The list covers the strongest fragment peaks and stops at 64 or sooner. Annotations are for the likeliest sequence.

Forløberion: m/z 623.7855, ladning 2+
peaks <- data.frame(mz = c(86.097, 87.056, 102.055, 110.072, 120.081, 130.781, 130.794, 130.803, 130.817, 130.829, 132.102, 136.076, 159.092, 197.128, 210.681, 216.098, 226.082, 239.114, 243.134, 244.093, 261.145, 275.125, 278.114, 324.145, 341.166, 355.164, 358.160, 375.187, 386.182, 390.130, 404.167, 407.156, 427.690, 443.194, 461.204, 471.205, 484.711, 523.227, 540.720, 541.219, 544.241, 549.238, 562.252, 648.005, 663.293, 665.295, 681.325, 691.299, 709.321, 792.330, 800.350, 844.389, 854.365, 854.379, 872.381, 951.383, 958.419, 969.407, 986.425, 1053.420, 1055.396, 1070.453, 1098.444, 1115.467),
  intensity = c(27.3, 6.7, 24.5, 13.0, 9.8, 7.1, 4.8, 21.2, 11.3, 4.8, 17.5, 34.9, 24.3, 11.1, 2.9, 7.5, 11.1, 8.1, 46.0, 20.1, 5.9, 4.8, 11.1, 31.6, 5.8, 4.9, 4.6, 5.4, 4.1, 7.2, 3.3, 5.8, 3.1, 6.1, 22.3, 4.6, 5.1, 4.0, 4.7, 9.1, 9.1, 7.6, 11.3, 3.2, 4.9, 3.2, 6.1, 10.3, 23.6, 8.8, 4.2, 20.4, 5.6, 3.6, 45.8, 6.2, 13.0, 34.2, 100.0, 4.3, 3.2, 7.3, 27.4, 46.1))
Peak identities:
m/z 132.10: y1
m/z 261.15: y2
m/z 375.19: y3
m/z 324.15: b2
m/z 461.20: b3
m/z 562.25: b4
m/z 709.32: b5
m/z 355.16: b5^2+
m/z 872.38: b6
m/z 986.43: b7
m/z 1115.47: b8
m/z 243.13: y2-18
m/z 358.16: y3-17
m/z 443.19: b3-18
m/z 544.24: b4-18
m/z 854.38: b6-18
m/z 427.69: b6-18^2+
m/z 969.41: b7-17
m/z 484.71: b7-18^2+
m/z 1098.44: b8-17
m/z 549.24: b8-18^2+
m/z 681.33: a5
m/z 844.39: a6
m/z 216.10: internal-NE-28
m/z 226.08: internal-NE-18
m/z 239.11: internal-HT
m/z 244.09: internal-NE
m/z 275.13: internal-HH
m/z 278.11: internal-YN
m/z 386.18: internal-HTF
m/z 407.16: internal-YNE
m/z 86.10: imm. L/I
m/z 87.06: imm. N
m/z 102.06: imm. E
m/z 110.07: imm. H
m/z 120.08: imm. F
m/z 136.08: imm. Y
m/z 159.09: imm. W
First choice: WHHTFYNEL
Estimated confidence: very high, 98%
Formula: C60H75N15O15; Monoisotopic mass: 1245.5567 Da; Explained intensity: 80%; Bonds covered: 7 of 8; Measured neutral mass: 1245.556 Da

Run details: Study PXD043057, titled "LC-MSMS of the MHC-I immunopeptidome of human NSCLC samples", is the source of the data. Organism: Homo sapiens. Sample details: material: lung tumor tissue; clinical group: non-small cell lung carcinoma; extract: MHC class I immunoprecipitation (W6/32), eluted peptides. These peptides were analyzed without prior protease digestion. Instrument: orbitrap.